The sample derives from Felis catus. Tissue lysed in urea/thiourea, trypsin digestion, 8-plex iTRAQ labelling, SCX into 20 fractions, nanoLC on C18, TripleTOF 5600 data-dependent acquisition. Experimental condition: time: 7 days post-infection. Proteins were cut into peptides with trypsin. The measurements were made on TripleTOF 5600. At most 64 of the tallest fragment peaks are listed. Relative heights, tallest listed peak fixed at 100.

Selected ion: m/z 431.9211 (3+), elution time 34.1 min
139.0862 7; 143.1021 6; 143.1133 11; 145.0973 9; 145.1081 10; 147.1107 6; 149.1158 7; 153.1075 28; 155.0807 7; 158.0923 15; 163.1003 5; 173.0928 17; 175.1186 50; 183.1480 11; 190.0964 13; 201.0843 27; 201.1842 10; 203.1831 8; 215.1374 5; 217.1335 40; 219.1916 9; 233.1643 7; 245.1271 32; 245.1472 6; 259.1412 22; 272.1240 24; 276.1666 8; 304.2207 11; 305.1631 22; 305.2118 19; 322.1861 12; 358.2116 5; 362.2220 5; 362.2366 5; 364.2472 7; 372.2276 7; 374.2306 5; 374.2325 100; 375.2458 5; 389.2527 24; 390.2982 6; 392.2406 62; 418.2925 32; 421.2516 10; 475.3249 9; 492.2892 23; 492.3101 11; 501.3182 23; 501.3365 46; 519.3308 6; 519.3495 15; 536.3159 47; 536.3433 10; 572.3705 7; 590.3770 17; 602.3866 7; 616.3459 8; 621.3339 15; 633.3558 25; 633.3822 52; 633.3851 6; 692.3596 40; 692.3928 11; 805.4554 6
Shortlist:
  [iTRAQ8plex]-SPIAEAVFR, very strong
Modified residues: an iTRAQ 8-plex tag on the N-terminus
Matched intensity: 28%
Cleavages seen: 8 of 8
Peak identities: 175.12 [y1] | 322.19 [y2] | 421.25 [y3] | 492.29 [y4] | 621.33 [y5] | 692.36 [y6] | 805.46 [y7] | 392.24 [b1] | 602.39 [b3] | 158.09 [y1-NH3] | 305.16 [y2-NH3] | 364.25 [a1] | 272.12 [internal AEA] | 305.21 [cleaved tag]